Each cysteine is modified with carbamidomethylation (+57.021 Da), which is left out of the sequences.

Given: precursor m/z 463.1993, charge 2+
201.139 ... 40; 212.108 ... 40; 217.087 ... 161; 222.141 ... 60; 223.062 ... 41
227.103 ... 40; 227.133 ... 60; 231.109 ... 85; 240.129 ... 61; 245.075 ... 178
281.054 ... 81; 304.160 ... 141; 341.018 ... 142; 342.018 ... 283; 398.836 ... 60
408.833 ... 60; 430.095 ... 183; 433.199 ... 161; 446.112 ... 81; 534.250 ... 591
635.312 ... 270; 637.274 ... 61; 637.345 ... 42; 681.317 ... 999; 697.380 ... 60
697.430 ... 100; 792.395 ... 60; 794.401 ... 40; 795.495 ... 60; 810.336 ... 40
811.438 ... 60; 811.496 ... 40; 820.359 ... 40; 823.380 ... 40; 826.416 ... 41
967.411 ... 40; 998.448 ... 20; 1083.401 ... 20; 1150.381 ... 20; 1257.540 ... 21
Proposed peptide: DEFTEER [very high]
PTMs: none | Molecular formula: C38H56N10O17 | Theoretical neutral mass: 924.3825 Da | Mass error: +1.7 ppm | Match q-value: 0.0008
Fragment assignments:
m/z 245.08: b2
m/z 304.16: y2
m/z 433.20: y3
m/z 534.25: y4
m/z 681.32: y5

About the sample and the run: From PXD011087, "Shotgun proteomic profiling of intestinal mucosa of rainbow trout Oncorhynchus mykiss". The biological source of the sample is Oncorhynchus mykiss. The sample: material: posterior intestinal mucosa; treatment: Yersinia ruckeri biotype 2 (A7959-11) bath exposure; time: 3 days post exposure; extract: FASP tryptic digest. Protein cleavage by trypsin. Which instrument? TripleTOF 5600.